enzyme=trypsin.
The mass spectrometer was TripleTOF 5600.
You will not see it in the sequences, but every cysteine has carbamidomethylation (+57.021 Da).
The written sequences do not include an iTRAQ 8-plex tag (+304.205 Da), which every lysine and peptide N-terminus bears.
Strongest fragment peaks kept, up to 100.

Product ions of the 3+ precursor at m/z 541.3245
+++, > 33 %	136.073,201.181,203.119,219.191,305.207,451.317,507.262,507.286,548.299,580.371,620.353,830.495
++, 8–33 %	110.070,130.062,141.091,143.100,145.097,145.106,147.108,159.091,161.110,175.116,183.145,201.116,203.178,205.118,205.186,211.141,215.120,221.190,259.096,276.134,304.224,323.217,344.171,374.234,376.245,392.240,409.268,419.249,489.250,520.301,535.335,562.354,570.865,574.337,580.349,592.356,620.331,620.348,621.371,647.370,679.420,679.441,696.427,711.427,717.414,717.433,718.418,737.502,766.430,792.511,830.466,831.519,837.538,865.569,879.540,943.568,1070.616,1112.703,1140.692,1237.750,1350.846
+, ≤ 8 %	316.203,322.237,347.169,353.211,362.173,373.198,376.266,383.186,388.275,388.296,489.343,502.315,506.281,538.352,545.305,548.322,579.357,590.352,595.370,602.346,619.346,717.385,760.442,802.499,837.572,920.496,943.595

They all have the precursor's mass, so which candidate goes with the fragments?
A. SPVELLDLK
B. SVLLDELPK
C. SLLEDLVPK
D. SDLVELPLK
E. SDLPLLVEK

SDLPLLVEK, candidate E.

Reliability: confident
What each peak is: 392.240: b1 | 451.317: y1 | 507.262: b2 | 535.335: p-H2O+++ | 562.354: y2-H2O | 580.371: y2 | 592.356: a3 | 602.346: b3-H2O | 620.353: b3 | 679.420: y3 | 717.414: b4 | 792.511: y4 | 802.499: a5 | 830.495: b5 | 943.568: b6